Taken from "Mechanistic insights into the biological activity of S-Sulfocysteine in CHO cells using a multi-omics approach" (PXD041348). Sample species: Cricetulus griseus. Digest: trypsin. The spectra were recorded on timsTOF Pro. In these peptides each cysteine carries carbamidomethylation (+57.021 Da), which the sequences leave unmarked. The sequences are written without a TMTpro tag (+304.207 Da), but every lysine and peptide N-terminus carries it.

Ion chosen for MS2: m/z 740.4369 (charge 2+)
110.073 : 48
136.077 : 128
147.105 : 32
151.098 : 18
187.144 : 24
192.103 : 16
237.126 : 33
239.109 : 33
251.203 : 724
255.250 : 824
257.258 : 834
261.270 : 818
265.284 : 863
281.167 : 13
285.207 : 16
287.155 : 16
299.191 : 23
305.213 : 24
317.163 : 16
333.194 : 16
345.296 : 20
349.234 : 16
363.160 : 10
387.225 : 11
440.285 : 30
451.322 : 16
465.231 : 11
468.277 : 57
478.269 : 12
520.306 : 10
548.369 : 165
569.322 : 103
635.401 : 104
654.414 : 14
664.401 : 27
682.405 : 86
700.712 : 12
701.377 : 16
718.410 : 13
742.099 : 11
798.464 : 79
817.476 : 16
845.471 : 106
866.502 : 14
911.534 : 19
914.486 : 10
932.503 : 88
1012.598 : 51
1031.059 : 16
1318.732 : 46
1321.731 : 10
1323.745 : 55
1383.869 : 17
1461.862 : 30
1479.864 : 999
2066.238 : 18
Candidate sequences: {"YTIYSPK": "99%"}
Modified residues: only the fixed ones | Chemical formula: C58[13C]14H112N10[15N]4O18 | Theoretical neutral mass: 1478.8630 Da | Matched intensity: 31% | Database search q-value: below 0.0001 | Neutral mass: 1478.859 Da | Stretches of unproven order: none
Assignments:
- y1 +K, 451.322
- y2 +P, 548.369
- y3 +S, 635.401
- y4 +Y, 798.464
- y5 +I, 911.534
- y6 +T, 1012.598
- b1 +Y, 468.277
- b2 +T, 569.322
- b3 +I, 682.405
- b4 +Y, 845.471
- b5 +S, 932.503
- b3-H2O, 664.401
- b5-H2O, 914.486
- a1, 440.285
- a3, 654.414
- a4, 817.476
- precursor, 1479.864
- imm. Y, 136.077
- whole tag, 305.213